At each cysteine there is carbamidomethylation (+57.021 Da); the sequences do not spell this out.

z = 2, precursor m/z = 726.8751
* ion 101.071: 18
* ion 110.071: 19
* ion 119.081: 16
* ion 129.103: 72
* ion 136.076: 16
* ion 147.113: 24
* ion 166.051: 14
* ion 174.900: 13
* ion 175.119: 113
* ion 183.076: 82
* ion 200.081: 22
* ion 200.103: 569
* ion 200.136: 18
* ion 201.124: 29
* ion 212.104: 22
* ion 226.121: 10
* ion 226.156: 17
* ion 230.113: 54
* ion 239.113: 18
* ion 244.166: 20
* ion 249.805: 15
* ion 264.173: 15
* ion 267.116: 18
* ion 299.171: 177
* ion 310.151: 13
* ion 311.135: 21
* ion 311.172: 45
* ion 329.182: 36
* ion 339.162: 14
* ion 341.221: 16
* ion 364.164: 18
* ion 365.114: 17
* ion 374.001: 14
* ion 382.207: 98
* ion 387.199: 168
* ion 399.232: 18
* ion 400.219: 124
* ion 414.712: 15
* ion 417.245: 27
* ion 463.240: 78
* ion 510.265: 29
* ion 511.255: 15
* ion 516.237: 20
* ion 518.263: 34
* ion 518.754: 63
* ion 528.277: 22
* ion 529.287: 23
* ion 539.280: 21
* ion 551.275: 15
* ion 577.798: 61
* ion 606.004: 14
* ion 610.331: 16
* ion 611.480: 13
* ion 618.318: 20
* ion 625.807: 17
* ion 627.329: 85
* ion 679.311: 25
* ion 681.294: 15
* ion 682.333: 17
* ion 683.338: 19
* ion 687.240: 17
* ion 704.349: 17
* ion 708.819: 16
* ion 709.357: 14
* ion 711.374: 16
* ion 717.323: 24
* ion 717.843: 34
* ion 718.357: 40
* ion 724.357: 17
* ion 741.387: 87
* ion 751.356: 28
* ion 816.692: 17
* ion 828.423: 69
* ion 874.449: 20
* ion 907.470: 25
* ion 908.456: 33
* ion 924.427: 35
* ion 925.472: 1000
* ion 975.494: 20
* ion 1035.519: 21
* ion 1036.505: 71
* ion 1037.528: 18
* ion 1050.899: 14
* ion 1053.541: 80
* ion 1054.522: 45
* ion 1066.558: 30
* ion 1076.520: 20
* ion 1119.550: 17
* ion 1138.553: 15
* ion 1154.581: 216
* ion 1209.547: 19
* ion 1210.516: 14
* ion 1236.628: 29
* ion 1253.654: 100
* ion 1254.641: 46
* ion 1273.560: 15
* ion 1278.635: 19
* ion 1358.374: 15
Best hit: AQVTQPSPKEPDR, very high, 99%
Calculated mass: 1451.7369 Da
Matched intensity: 77%
Bond coverage: 9 of 12
Peak labels: {"175.119": "y1", "387.199": "y3", "516.237": "y4", "741.387": "y6", "828.423": "y7", "414.712": "y7++", "925.472": "y8", "463.240": "y8++", "1053.541": "y9", "1154.581": "y10", "577.798": "y10++", "1253.654": "y11", "627.329": "y11++", "200.103": "b2", "299.171": "b3", "400.219": "b4", "528.277": "b5", "1066.558": "b10", "1278.635": "b12", "724.357": "y6-NH3", "907.470": "y8-H2O", "908.456": "y8-NH3", "1035.519": "y9-H2O", "1036.505": "y9-NH3", "518.263": "y9-H2O++", "518.754": "y9-NH3++", "1236.628": "y11-NH3", "618.318": "y11-H2O++", "183.076": "b2-NH3", "382.207": "b4-H2O", "510.265": "b5-H2O", "511.255": "b5-NH3", "718.357": "precursor-NH3++", "201.124": "int VT", "212.104": "int TQ-H2O", "226.156": "int PK", "230.113": "int TQ", "311.172": "int QVT-H2O", "329.182": "int QVT", "539.280": "int PSPKE", "101.071": "imm(Q)"}

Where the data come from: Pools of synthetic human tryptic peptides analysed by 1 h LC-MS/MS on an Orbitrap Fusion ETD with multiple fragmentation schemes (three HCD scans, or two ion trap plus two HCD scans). Recorded for this sample: run type: standard. The peptide ions were fragmented by HCD. These are synthetic peptides, not a digest.